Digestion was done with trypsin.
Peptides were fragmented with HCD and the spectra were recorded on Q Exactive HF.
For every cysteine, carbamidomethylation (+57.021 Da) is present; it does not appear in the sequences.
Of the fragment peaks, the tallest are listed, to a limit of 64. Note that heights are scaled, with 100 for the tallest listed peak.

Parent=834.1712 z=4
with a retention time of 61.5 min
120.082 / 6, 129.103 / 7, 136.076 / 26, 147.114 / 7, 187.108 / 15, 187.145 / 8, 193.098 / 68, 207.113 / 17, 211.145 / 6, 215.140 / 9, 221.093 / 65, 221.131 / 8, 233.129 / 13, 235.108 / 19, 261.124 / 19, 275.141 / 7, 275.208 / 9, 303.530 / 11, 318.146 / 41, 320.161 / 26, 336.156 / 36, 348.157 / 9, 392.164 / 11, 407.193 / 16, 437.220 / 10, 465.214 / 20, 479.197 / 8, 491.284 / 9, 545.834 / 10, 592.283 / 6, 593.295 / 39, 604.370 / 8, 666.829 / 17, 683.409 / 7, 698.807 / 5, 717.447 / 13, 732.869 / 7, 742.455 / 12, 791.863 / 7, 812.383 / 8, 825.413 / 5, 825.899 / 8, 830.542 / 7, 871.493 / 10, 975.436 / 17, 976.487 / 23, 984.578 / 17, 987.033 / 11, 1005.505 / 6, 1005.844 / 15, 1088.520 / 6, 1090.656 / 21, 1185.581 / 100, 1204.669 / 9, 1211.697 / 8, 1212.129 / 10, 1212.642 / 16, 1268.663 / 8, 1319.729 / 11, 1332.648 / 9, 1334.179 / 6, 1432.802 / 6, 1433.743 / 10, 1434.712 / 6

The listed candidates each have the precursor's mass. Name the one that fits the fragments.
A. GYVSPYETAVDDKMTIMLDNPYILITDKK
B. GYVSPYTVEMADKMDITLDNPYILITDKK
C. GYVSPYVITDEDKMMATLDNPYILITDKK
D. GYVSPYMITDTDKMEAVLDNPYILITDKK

D, peptide GYVSPYMITDTDKMEAVLDNPYILITDKK. b and y ions that find a matching peak: 16 for A, 16 for B, 16 for C and 18 for D.

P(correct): 99%
Identified fragments: a2 at 193.098, b2 at 221.093, b3 at 320.161, imm. Y at 136.076, y25+++ at 976.487, y9 at 1090.656, b4 at 407.193, y26+++ iso1 at 1005.844, y3-NH3++ at 187.108, y6 at 717.447, y17-H2O++ at 987.033, y11 at 1319.729, internal PYM at 392.164, y21++ at 1212.129, y9++ at 545.834, y2 at 275.208, internal SPY at 348.157, y4 at 491.284, internal SPYM at 479.197, y22++ at 1268.663, y5 at 604.370, y1-H2O at 129.103, y1 at 147.114, y7 at 830.542, y12 at 1432.802, y23++ at 1334.179, y26+++ at 1005.505